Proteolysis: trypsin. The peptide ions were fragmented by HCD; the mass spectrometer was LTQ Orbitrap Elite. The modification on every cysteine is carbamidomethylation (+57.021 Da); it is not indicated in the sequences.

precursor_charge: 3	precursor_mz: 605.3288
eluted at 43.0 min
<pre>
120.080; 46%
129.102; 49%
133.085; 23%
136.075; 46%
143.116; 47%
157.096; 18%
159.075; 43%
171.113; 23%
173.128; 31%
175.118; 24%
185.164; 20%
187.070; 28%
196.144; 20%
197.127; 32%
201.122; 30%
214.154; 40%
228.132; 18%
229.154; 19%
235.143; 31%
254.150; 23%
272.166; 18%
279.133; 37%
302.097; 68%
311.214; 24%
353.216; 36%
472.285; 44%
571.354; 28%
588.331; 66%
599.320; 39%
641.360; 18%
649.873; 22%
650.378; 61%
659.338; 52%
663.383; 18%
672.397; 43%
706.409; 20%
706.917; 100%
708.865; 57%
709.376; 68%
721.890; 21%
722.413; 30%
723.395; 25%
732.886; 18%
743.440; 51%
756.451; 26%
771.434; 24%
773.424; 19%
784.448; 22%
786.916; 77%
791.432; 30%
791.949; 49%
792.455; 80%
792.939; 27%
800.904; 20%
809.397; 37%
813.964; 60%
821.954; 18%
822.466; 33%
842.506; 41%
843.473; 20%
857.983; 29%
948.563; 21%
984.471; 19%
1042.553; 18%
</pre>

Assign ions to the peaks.
y1 at 175.12 | y5 at 663.38 | y6 at 791.43 | y8 at 1042.55 | y10^2 at 659.34 | y11^2 at 708.87 | y13^2 at 786.92 | y14^2 at 843.47 | y6-H2O at 773.42 | a2 at 214.15 | parent-H2O^3 at 599.32 | Imm-F at 120.08

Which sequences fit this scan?
  QIGVVFQNHQLLFDR [99%]

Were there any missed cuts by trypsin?
Missed cleavages: none.

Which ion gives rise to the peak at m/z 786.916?
The ion at m/z 786.916 is y13^2, corresponding to the last 13 residues (GVVFQNHQLLFDR), charge 2+.

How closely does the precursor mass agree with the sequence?
Referenced to the computed m/z of 605.3284, the error is +0.6 ppm.

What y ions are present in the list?
y1, y5, y6, y8, y10, y11, y13 and y14.